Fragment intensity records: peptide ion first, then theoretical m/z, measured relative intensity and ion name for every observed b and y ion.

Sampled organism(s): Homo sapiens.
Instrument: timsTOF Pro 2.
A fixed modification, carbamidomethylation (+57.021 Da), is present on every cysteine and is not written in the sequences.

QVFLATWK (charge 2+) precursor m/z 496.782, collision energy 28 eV
- 228.134 Th / 9 b2
- 333.192 Th / 24 y2
- 375.203 Th / 18 b3
- 434.240 Th / 42 y3
- 488.287 Th / 19 b4
- 505.277 Th / 100 y4
- 559.324 Th / 7 b5
- 618.361 Th / 62 y5
- 660.372 Th / 11 b6
- 765.429 Th / 98 y6
- 864.498 Th / 22 y7

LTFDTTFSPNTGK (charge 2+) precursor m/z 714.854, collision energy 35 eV
- 204.134 Th / 9 y2
- 215.139 Th / 14 b2
- 305.182 Th / 14 y3
- 362.207 Th / 9 b3
- 419.225 Th / 9 y4
- 477.234 Th / 54 b4
- 516.278 Th / 93 y5
- 578.282 Th / 23 b5
- 603.310 Th / 80 y6
- 679.330 Th / 28 b6
- 750.378 Th / 100 y7
- 826.398 Th / 15 b7
- 851.426 Th / 72 y8
- 913.430 Th / 11 b8
- 952.473 Th / 66 y9
- 1010.483 Th / 4 b9
- 1067.500 Th / 73 y10
- 1124.526 Th / 5 b10
- 1214.569 Th / 48 y11
- 1225.573 Th / 3 b11
- 1282.595 Th / 2 b12
- 1315.616 Th / 22 y12

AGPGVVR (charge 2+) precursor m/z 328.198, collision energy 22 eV
- 226.119 Th / 24 b3
- 274.187 Th / 38 y2
- 373.256 Th / 21 y3
- 430.277 Th / 100 y4
- 527.330 Th / 43 y5
- 584.352 Th / 19 y6

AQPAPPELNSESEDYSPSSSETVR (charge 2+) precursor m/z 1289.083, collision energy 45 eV
- 591.310 Th / 100 y5
- 678.342 Th / 27 y6
- 691.341 Th / 43 b7
- 804.425 Th / 62 b8
- 949.458 Th / 55 y9
- 1112.522 Th / 61 y10

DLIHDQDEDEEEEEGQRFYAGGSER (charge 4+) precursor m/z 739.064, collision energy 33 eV
- 419.190 Th / 34 b7^2+
- 448.215 Th / 35 y4
- 479.261 Th / 44 b4
- 483.712 Th / 30 b8^2+
- 505.237 Th / 99 y5
- 521.757 Th / 92 y9^2+
- 541.225 Th / 79 b9^2+
- 576.274 Th / 40 y6
- 585.786 Th / 34 y10^2+
- 605.747 Th / 60 b10^2+
- 614.297 Th / 34 y11^2+
- 670.268 Th / 51 b11^2+
- 678.818 Th / 67 y12^2+
- 722.347 Th / 26 b6
- 734.789 Th / 62 b12^2+
- 739.337 Th / 60 y7
- 743.339 Th / 87 y13^2+
- 799.310 Th / 30 b13^2+
- 807.861 Th / 60 y14^2+
- 837.374 Th / 51 b7
- 863.832 Th / 37 b14^2+
- 872.382 Th / 58 y15^2+
- 886.405 Th / 11 y8
- 936.903 Th / 53 y16^2+
- 966.416 Th / 100 b8
- 994.417 Th / 32 y17^2+
- 1034.422 Th / 12 b17^2+
- 1058.938 Th / 35 y18^2+
- 1081.443 Th / 25 b9
- 1107.957 Th / 24 b18^2+
- 1116.452 Th / 22 y19^2+
- 1189.488 Th / 29 b19^2+
- 1210.486 Th / 32 b10
- 1237.994 Th / 35 y21^2+
- 1339.528 Th / 23 b11

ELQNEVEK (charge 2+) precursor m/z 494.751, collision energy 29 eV
- 243.134 Th / 20 b2
- 276.155 Th / 32 y2
- 371.193 Th / 17 b3
- 375.224 Th / 27 y3
- 504.266 Th / 45 y4
- 618.309 Th / 100 y5
- 713.346 Th / 19 b6
- 746.368 Th / 86 y6
- 859.452 Th / 9 y7

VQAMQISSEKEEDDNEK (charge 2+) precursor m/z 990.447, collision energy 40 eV
- 228.134 Th / 100 b2
- 299.171 Th / 39 b3
- 390.198 Th / 85 y3
- 558.270 Th / 8 b5
- 1006.432 Th / 43 y8
- 1422.623 Th / 36 y12

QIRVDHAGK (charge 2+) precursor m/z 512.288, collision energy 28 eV
- 204.134 Th / 21 y2
- 275.171 Th / 64 y3
- 412.230 Th / 56 y4
- 527.257 Th / 40 y5
- 612.346 Th / 65 b5
- 626.326 Th / 50 y6
- 749.405 Th / 100 b6
- 782.427 Th / 44 y7
- 820.442 Th / 84 b7
- 877.464 Th / 27 b8
- 895.511 Th / 19 y8

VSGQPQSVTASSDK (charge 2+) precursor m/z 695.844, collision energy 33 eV
- 244.129 Th / 9 b3
- 262.140 Th / 15 y2
- 349.172 Th / 10 y3
- 372.188 Th / 42 b4
- 436.204 Th / 9 y4
- 507.241 Th / 17 y5
- 597.299 Th / 9 b6
- 608.289 Th / 27 y6
- 684.331 Th / 12 b7
- 707.357 Th / 17 y7
- 783.400 Th / 11 b8
- 794.389 Th / 23 y8
- 884.447 Th / 13 b9
- 922.448 Th / 16 y9
- 955.484 Th / 9 b10
- 1019.500 Th / 100 y10
- 1129.548 Th / 4 b12
- 1147.559 Th / 7 y11
- 1204.580 Th / 4 y12
- 1244.575 Th / 4 b13
- 1291.612 Th / 2 y13

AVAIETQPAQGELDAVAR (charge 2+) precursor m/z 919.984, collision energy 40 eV
- 242.150 Th / 41 b3
- 246.156 Th / 16 y2
- 345.224 Th / 11 y3
- 355.234 Th / 32 b4
- 416.262 Th / 8 y4
- 484.277 Th / 30 b5
- 531.289 Th / 32 y5
- 585.324 Th / 16 b6
- 644.373 Th / 19 y6
- 713.383 Th / 91 b7
- 773.415 Th / 12 y7
- 810.436 Th / 6 b8
- 830.437 Th / 36 y8
- 881.473 Th / 30 b9
- 958.495 Th / 7 y9
- 1009.531 Th / 19 b10
- 1029.532 Th / 8 y10
- 1066.553 Th / 10 b11
- 1126.585 Th / 100 y11
- 1195.595 Th / 19 b12
- 1254.644 Th / 20 y12
- 1308.679 Th / 19 b13
- 1355.691 Th / 8 y13
- 1423.706 Th / 9 b14
- 1484.734 Th / 20 y14
- 1494.743 Th / 12 b15

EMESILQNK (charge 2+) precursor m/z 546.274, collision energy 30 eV
- 261.090 Th / 22 b2
- 261.156 Th / 25 y2
- 389.214 Th / 30 y3
- 390.133 Th / 22 b3
- 502.298 Th / 86 y4
- 590.249 Th / 12 b5
- 615.382 Th / 50 y5
- 702.414 Th / 100 y6
- 703.333 Th / 31 b6
- 831.392 Th / 29 b7
- 831.457 Th / 56 y7
- 962.498 Th / 16 y8

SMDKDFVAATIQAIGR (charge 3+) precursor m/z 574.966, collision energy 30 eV
- 232.140 Th / 13 y2
- 334.107 Th / 15 b3
- 345.224 Th / 15 y3
- 412.186 Th / 15 b7^2+
- 416.262 Th / 39 y4
- 447.705 Th / 14 b8^2+
- 462.202 Th / 5 b4
- 483.223 Th / 7 b9^2+
- 533.747 Th / 14 b10^2+
- 544.320 Th / 100 y5
- 577.229 Th / 12 b5
- 590.289 Th / 6 b11^2+
- 631.349 Th / 5 y12^2+
- 654.319 Th / 16 b12^2+
- 657.404 Th / 55 y6
- 724.297 Th / 17 b6
- 752.910 Th / 10 y14^2+
- 758.452 Th / 31 y7
- 823.365 Th / 23 b7
- 829.489 Th / 15 y8
- 894.403 Th / 9 b8
- 900.526 Th / 10 y9
- 965.440 Th / 20 b9
- 1066.487 Th / 5 b10
- 1179.571 Th / 2 b11
- 1261.690 Th / 5 y12